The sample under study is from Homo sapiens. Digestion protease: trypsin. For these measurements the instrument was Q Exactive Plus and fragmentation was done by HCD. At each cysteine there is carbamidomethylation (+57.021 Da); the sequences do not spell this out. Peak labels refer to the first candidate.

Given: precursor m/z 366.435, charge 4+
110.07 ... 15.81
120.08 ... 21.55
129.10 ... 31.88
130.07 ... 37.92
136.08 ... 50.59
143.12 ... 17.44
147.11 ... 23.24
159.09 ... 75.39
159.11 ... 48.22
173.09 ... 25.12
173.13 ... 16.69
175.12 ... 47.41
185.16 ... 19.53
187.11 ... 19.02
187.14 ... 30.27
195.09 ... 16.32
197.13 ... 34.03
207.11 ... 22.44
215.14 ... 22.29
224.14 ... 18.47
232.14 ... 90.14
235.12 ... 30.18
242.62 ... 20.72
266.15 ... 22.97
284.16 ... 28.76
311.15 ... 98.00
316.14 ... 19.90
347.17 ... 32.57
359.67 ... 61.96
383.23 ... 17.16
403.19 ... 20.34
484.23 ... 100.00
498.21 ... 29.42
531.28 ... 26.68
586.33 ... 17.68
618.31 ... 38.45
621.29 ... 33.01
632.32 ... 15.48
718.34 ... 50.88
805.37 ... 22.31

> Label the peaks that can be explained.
{"y1+ +R": 175.12, "y2+ +G": 232.14, "y3+ +D": 347.17, "y4+ +H": 484.23, "y4++": 242.62, "y5+ +H": 621.29, "y5++": 311.15, "y6+ +P": 718.34, "y6++": 359.67, "y7+ +S": 805.37, "y7++": 403.19, "b2+ +IT": 215.14, "b2-H2O+": 197.13, "b3-H2O+": 284.16, "b4-H2O+": 383.23, "a2+": 187.14, "internal SV-CO": 159.11, "internal SV": 187.11, "internal PH": 235.12, "immonium H": 110.07, "immonium W": 159.09}

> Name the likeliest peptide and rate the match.
ITSVAWSPHHDGR
Conf.: 0.99
Other contenders: none found